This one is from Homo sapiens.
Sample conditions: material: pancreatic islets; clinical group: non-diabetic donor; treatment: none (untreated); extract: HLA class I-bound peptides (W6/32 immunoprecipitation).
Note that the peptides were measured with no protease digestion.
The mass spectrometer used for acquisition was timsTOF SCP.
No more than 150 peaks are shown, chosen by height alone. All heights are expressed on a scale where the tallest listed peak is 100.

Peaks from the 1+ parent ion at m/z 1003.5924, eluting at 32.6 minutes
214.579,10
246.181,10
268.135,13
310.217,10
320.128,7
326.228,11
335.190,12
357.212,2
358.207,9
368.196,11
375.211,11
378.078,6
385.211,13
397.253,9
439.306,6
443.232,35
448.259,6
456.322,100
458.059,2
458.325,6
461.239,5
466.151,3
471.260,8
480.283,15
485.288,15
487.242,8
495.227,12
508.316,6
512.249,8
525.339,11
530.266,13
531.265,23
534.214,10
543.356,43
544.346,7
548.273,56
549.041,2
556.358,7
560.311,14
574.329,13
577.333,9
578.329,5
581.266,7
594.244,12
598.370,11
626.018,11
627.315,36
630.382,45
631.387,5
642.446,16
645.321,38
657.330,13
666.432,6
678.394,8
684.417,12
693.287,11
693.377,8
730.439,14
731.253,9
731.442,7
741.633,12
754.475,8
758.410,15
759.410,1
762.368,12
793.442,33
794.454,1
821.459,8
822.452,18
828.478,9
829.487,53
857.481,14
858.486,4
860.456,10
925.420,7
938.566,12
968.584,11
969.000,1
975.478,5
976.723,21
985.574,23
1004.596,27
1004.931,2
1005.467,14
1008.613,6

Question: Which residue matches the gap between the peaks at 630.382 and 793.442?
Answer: Gap 163.060: tyrosine (Y), residue mass 163.063.

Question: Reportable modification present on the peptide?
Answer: None.

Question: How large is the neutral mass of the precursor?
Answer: Result 1002.585 Da; calc: (m/z − 1.00728) × 1.

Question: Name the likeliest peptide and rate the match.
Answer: PLYSSPIVK
ID confidence: 0.99

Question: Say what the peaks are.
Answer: 246.181 (y2), 310.217 (internal-PIV), 385.211 (internal-SSPI), 443.232 (b4-H2O), 456.322 (y4), 461.239 (b4), 525.339 (y5-H2O), 530.266 (b5-H2O), 543.356 (y5), 548.273 (b5), 627.315 (b6-H2O), 630.382 (y6), 631.387 (y6 M+1), 645.321 (b6), 758.410 (b7), 759.410 (b7 M+1), 793.442 (y7), 794.454 (y7 M+1), 829.487 (a8), 857.481 (b8), 858.486 (b8 M+1), 985.574 (prec-H2O)

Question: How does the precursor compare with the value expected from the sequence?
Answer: The calculated value is m/z 1003.5823, and the resulting error is +10.1 ppm.

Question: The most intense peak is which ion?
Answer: The peak at m/z 456.322 belongs to y4, i.e. the last 4 residues (PIVK), charge 1+.